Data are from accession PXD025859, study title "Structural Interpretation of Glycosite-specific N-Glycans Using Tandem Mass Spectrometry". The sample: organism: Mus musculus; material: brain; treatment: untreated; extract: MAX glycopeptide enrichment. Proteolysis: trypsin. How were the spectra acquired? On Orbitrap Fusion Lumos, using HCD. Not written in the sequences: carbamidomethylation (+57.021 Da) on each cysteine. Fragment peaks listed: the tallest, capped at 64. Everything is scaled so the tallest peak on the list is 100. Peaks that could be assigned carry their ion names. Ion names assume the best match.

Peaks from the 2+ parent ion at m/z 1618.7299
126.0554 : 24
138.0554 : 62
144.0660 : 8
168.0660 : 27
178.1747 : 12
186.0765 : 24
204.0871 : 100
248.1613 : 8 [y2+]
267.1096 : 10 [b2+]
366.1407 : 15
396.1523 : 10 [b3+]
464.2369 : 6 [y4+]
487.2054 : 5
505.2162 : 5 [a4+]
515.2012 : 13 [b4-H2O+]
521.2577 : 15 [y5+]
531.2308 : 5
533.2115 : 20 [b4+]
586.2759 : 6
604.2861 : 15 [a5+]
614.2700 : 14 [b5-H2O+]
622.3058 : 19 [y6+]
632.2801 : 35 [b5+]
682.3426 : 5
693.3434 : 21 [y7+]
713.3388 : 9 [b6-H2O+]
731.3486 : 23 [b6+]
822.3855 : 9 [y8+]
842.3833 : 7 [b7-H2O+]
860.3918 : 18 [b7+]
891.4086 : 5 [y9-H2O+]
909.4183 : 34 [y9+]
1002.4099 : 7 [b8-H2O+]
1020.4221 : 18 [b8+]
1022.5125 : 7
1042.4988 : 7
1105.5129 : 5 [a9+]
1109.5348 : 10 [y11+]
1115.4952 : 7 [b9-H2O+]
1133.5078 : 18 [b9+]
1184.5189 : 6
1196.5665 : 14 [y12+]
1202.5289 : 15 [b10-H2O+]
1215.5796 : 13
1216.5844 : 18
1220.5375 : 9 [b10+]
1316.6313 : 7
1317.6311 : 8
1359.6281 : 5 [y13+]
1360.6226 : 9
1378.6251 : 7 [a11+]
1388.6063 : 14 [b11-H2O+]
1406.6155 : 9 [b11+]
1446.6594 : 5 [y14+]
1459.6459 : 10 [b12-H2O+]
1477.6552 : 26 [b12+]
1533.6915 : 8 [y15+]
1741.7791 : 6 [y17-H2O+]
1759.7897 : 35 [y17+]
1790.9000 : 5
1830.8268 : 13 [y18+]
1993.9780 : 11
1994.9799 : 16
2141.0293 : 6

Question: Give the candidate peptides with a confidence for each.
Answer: EHEHVVECISWAPESSYSSISEATGSETK
Confidence: very high
Other candidates: none

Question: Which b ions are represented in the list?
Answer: b2, b3, b4, b5, b6, b7, b8, b9, b10, b11 and b12.

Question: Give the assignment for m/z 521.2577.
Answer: mz=521.2577; ion=y5+; description=the last 5 residues (GSETK), charge 1+

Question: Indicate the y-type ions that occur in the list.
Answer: y2, y4, y5, y6, y7, y8, y9, y11, y12, y13, y14, y15, y17 and y18.

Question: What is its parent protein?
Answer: Platelet-activating factor acetylhydrolase IB subunit beta (PAFAH1B1, P43034, Homo sapiens), residues 274 to 302 (shared; other genes: 2).